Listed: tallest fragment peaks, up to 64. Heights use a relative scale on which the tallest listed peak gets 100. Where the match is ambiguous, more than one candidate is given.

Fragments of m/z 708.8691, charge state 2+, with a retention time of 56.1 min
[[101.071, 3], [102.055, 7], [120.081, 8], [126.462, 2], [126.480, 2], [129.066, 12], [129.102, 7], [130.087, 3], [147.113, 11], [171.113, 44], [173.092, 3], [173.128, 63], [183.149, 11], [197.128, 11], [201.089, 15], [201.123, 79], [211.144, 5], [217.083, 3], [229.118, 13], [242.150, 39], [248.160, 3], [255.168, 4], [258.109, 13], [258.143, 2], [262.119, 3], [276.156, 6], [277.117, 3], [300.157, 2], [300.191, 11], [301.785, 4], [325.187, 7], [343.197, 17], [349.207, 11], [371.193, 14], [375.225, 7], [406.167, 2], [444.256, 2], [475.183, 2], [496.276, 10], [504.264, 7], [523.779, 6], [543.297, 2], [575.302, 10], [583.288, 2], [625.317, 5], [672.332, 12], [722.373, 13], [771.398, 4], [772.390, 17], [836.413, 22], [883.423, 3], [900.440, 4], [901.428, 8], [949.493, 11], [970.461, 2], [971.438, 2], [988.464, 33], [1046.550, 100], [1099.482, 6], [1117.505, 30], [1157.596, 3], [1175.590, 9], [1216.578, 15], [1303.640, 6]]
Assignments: 147.11 is y1 | 276.16 is y2 | 375.23 is y3 | 504.26 is y4 | 575.30 is y5 | 722.37 is y6 | 836.41 is y7 | 949.49 is y8 | 1046.55 is y9 | 523.78 is y9(2+) | 1175.59 is y10 | 1303.64 is y12 | 171.11 is b2 | 242.15 is b3 | 371.19 is b4 | 129.10 is y1-H2O | 130.09 is y1-NH3 | 258.14 is y2-H2O | 1157.60 is y10-H2O | 343.20 is a4 | 101.07 is int. GA-CO | 129.07 is int. GA | 173.09 is int. AE-CO | 183.15 is int. PL-CO | 201.09 is int. AE | 201.12 is int. EV-CO | 211.14 is int. PL | 229.12 is int. EV | 258.11 is int. GAE | 262.12 is int. NF | 300.16 is int. AEV | 325.19 is int. PLN | 672.33 is int. PLNFAE | 102.06 is immonium E | 120.08 is immonium F
Likeliest peptide: LGAEPLNFAEVEK
Estimated probability: 99%
Modified residues: none
Theoretical neutral mass: 1415.7296 Da
Precursor mass error: -4.2 ppm
Matched intensity: 66%
Source protein: S-(Hydroxymethyl)glutathione dehydrogenase (SMACR_00118, A0A8S8ZQR7)
Residues: 232-244
Observed mass: 1415.724 Da
Residues whose order the peaks leave open: none

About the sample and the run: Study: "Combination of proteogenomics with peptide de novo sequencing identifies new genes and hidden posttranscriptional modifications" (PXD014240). Taxon: Sordaria macrospora. Experimental condition: strain: R19027 (wild type); genotype: wild type; genome: PRJNA391581; material: mycelium; time: 7 days; medium: BMM liquid medium; method: trypsin digestion, pH 8. Cleaved with trypsin.